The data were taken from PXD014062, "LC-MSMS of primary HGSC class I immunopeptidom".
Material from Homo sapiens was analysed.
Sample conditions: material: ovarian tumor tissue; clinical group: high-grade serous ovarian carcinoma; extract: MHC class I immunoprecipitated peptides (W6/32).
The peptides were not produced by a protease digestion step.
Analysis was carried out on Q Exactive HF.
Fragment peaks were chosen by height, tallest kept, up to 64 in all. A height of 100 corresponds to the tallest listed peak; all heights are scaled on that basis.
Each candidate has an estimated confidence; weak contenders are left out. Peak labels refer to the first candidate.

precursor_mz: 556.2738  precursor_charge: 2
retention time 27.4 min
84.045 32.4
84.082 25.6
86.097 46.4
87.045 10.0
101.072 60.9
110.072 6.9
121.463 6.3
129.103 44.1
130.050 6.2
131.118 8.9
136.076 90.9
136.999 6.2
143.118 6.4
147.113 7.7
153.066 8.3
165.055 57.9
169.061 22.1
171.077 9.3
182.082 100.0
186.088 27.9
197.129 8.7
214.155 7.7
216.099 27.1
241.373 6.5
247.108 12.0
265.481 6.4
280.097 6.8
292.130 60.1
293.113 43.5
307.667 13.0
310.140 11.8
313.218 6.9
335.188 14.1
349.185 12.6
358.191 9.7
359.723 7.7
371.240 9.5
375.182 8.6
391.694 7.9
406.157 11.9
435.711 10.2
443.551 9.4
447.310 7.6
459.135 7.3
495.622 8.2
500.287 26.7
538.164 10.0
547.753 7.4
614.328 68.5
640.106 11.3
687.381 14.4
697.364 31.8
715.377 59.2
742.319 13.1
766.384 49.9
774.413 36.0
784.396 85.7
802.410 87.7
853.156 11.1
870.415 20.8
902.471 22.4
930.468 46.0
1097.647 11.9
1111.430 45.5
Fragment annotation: {"182.082": "y1 +Y", "310.140": "y2 +Q", "371.240": "b3 +RIT", "500.287": "b4 +E", "614.328": "b5 +N", "307.667": "b5²⁺", "715.377": "b6 +T", "358.191": "b6²⁺", "802.410": "b7 +S", "930.468": "b8 +Q", "292.130": "y2-H2O", "293.113": "y2-NH3", "697.364": "b6-H2O", "349.185": "b6-H2O²⁺", "784.396": "b7-H2O", "687.381": "a6", "774.413": "a7", "902.471": "a8", "547.753": "precursor-NH3²⁺", "216.099": "internal NT", "84.045": "imm(E-H2O)", "86.097": "imm(L/I)", "101.072": "imm(Q)", "136.076": "imm(Y)"}
Ranked matches: {"RITENTSQY": "near certain, 99%"}
Mods: none; Theoretical neutral mass: 1110.5306 Da; Matched intensity: 64%; Bond coverage: 6 of 8; Precursor neutral mass: 1110.533 Da; Order not fixed by the main ion series: R1-T3